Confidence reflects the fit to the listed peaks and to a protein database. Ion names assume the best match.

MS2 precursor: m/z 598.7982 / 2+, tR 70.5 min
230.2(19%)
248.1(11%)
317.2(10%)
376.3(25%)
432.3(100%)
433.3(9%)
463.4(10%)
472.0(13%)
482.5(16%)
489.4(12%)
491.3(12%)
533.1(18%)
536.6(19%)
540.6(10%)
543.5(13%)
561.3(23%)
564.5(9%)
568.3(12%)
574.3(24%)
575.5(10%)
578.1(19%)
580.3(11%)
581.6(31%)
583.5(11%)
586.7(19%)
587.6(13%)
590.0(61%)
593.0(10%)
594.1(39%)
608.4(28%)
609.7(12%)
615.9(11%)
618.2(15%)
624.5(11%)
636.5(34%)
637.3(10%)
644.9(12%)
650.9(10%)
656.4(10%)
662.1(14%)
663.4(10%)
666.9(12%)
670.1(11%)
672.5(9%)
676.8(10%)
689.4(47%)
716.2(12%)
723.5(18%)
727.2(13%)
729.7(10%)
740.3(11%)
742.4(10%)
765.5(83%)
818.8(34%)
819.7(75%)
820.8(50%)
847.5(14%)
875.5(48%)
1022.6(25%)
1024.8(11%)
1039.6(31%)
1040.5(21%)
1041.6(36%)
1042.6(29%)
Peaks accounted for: 432.3 (b2), 765.5 (y5), 590.0 (parent-H2O 2+), 875.5 (b5), 689.4 (b4), 636.5 (y4), 1022.6 (b6), 561.3 (b3), 491.3 (y3-NH3), 637.3 (y4 M+1), 317.2 (b1), 433.3 (b2 M+1)
Rank 1: (+229.16)-SDEQWFR (98%)
PTMs: a TMT 6/10/11-plex tag on the N-terminus; Calculated monoisotopic mass: 1195.5825 Da; Cleavages seen: 6 of 6; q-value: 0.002

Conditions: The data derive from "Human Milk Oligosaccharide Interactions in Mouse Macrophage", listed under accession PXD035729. Taxon: Mus musculus. The enzyme used for digestion was trypsin. Fragmentation was done with CID. The fragment scans are low resolution (about ±0.5 m/z).